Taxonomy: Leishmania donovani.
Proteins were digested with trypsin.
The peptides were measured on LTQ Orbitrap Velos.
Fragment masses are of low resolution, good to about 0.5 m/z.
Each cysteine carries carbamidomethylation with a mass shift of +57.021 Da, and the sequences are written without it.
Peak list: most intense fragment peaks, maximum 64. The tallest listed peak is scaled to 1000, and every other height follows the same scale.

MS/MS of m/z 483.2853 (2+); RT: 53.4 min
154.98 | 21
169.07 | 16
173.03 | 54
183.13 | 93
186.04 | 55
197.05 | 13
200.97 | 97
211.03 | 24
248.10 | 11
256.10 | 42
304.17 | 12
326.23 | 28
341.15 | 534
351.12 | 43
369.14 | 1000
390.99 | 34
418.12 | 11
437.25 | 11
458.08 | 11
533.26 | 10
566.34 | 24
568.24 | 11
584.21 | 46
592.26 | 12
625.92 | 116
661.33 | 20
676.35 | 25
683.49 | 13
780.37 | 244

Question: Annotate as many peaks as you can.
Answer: y4 = 584.21 | y6 = 780.37 | b2 = 186.04 | y4-H2O = 566.34 | b2-NH3 = 169.07

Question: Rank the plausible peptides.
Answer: GKPVFVYR (prob. 0.99)